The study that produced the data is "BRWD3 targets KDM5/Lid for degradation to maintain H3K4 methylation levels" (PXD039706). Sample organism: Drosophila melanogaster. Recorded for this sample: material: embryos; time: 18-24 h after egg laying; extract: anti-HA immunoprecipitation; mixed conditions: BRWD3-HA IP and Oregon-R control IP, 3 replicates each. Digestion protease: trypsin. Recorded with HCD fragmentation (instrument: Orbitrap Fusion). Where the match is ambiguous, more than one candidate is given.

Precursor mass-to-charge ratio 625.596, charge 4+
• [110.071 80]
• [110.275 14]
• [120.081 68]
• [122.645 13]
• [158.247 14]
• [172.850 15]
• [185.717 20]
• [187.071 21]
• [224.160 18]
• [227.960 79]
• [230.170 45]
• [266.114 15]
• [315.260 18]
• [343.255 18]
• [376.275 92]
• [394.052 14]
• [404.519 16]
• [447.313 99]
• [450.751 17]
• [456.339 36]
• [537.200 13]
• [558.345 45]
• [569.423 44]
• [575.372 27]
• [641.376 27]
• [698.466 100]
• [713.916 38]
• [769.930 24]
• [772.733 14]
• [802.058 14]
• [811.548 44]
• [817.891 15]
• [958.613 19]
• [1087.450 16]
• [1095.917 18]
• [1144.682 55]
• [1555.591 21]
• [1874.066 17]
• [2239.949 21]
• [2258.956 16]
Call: (+229.16)-LLIEIFADHAGQSGGGEQAK(+229.16), 0.99
Modified residues: a TMT 6/10/11-plex tag on the N-terminus and a TMT 6/10/11-plex tag on K20
Molecular formula: C105[13C]8H181N27[15N]2O34
Cleavages seen: 11 of 19
Stretches of unproven order: A7-D8, A10-E17
What each peak is: b4 (698.466), y2 (447.313), y1 (376.275), imm(H) (110.071), imm(F) (120.081), b8 (1144.682), y3-NH3 (558.345), intact tag (230.170), b3 (569.423), b5 (811.548), b2 (456.339), b9²⁺ (641.376), y3 (575.372), internal AD (187.071), b6 (958.613), a1 (315.260), b1 (343.255), y2²⁺ (224.160)